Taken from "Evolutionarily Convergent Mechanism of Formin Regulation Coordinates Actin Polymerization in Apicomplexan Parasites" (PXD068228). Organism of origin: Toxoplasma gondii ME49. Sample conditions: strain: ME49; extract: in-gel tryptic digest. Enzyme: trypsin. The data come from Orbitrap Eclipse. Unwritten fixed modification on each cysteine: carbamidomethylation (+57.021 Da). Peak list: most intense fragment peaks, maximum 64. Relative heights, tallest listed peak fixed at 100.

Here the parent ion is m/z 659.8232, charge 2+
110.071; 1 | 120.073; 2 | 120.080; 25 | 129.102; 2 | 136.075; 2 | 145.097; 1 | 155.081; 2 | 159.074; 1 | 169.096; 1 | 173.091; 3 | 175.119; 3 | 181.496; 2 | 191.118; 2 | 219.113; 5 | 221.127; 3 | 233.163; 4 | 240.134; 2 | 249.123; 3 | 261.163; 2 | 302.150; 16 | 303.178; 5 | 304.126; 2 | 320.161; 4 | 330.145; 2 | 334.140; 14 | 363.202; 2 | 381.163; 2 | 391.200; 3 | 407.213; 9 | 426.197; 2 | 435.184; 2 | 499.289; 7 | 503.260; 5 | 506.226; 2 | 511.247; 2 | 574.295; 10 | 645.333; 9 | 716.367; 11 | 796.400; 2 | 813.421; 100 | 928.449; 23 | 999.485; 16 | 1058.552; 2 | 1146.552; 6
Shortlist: {"ATFADPAAAAEAGR": "confident"}
Formula: C56H87N17O20
Calculated monoisotopic mass: 1317.6313 Da
Error: +0.4 ppm
Bonds covered: 10 of 13
Source protein: Uncharacterized protein (TGME49_201140, S8F9Q8)
Position in protein: 664-677
Stretches of unproven order: A1-T2, A10-E11, A12-G13
Fragment matches:
immonium F	120.080
a2	145.097
b2-H2O	155.081
int PA	169.096
b2	173.091
y1	175.119
int FA-CO	191.118
int FA	219.113
int TF-CO	221.127
int PAA	240.134
int TF	249.123
b3-H2O	302.150
y3	303.178
b3	320.161
int FAD	334.140
a4	363.202
b4	391.200
y9++	407.213
int TFAD	435.184
y5	503.260
b5	506.226
int PAAAAE	511.247
y6	574.295
y7	645.333
y8	716.367
y9-NH3	796.400
y9	813.421
y10	928.449
y11	999.485
y12	1146.552